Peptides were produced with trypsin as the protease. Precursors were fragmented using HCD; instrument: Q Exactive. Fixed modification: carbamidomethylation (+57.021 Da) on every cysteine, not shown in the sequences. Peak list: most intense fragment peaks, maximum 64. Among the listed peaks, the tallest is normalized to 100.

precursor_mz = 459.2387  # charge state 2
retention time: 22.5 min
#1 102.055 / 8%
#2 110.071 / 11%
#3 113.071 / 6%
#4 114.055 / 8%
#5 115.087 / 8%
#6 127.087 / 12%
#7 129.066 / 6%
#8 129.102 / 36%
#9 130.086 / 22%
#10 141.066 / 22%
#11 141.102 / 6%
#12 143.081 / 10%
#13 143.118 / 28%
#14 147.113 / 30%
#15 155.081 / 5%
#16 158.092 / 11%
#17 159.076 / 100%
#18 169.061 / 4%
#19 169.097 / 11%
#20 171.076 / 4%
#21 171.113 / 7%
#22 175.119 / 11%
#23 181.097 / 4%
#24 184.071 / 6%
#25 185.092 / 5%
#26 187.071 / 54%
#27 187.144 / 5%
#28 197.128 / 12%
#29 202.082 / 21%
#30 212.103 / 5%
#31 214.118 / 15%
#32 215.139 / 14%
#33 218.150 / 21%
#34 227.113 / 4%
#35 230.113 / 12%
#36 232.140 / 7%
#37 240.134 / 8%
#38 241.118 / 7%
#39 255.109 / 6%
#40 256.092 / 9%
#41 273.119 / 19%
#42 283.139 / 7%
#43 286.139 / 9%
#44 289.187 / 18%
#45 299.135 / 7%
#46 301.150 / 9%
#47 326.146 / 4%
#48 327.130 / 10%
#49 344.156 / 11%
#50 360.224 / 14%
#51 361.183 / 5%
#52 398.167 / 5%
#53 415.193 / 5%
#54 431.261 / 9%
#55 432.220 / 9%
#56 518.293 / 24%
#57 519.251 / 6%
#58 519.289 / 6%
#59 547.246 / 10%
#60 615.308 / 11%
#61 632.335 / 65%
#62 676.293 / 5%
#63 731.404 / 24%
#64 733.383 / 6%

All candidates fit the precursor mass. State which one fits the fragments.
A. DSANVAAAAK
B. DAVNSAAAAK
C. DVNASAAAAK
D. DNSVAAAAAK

Candidate B.

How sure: 99%
Explained peaks: {"y1+": 147.113, "y2+": 218.150, "y3+": 289.187, "y4+": 360.224, "y5+": 431.261, "y6+": 518.293, "y7+": 632.335, "y8+": 731.404, "b2+": 187.071, "b3+": 286.139, "y1-H2O+": 129.102, "y1-NH3+": 130.086, "y7-NH3+": 615.308, "b2-H2O+": 169.061, "a2+": 159.076, "internal-AA-CO": 115.087, "internal-AA": 143.081, "internal-AV-CO": 143.118, "internal-AV": 171.113, "internal-NS-H2O": 184.071, "internal-NS": 202.082, "internal-SAA-H2O": 212.103, "internal-VN": 214.118, "internal-SAA": 230.113, "internal-NSA-H2O": 255.109, "internal-NSA": 273.119, "internal-VNS-H2O": 283.139, "internal-VNS": 301.150, "internal-NSAA": 344.156}